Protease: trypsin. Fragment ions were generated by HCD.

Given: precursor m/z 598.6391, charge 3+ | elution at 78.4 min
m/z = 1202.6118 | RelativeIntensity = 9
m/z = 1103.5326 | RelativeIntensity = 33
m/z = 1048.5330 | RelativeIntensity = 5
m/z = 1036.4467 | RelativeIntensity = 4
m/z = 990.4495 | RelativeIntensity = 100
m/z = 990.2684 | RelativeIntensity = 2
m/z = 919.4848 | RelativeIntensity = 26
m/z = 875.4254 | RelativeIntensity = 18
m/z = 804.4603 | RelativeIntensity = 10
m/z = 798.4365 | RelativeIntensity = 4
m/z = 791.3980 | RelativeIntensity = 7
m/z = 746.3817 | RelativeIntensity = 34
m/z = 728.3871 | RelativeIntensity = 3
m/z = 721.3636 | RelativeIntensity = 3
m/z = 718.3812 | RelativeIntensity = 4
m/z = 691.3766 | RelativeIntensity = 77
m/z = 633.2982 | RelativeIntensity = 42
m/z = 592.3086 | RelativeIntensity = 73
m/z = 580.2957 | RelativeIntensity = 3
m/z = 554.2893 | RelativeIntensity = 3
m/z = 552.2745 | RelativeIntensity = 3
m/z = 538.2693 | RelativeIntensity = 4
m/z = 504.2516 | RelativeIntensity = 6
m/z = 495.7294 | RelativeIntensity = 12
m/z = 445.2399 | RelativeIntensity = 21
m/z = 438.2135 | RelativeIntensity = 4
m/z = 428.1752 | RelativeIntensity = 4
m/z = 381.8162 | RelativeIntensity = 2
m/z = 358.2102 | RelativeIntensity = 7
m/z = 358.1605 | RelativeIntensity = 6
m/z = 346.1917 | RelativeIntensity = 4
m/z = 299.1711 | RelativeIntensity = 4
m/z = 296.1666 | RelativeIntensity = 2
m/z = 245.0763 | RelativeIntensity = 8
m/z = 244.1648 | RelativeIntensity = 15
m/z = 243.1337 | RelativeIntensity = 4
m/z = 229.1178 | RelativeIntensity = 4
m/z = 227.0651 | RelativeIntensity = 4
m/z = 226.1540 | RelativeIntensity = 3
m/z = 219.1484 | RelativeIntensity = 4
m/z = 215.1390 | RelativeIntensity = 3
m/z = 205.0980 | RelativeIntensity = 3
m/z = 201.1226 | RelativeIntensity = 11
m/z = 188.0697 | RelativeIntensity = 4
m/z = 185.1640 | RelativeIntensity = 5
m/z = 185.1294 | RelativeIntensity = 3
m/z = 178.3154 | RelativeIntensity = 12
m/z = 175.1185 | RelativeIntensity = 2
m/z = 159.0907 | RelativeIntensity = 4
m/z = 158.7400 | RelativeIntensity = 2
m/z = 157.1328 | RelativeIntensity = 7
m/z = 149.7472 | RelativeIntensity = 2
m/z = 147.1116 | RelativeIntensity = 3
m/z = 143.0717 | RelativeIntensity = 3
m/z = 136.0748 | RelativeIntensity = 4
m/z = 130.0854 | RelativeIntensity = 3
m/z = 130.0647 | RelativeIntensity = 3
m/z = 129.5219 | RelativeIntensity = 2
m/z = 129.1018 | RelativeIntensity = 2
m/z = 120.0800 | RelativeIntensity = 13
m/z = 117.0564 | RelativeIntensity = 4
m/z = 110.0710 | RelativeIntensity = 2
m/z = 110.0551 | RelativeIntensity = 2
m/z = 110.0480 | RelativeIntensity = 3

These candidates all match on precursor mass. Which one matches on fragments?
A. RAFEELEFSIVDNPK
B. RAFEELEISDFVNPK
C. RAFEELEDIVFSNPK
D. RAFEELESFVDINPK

C fits best.

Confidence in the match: 99%
Assigned peaks: 990.4495 is b8, 691.3766 is y6, 592.3086 is y5, 633.2982 is b5, 746.3817 is b6, 1103.5326 is b9, 919.4848 is y8, 445.2399 is y4, 875.4254 is b7, 244.1648 is y2, 120.0800 is imm(F), 495.7294 is b8^2, 201.1226 is internal-DI-CO, 804.4603 is y7, 1202.6118 is b10, 245.0763 is internal-ED, 358.2102 is y3, 504.2516 is b4, 358.1605 is internal-LED, 1048.5330 is y9, 229.1178 is internal-DI, 243.1337 is internal-EL, 227.0651 is internal-ED-H2O, 438.2135 is b7^2, 346.1917 is y6^2, 552.2745 is b9^2, 147.1116 is y1, 215.1390 is internal-EL-CO, 130.0854 is y1-NH3, 226.1540 is y2-H2O, 129.1018 is y1-H2O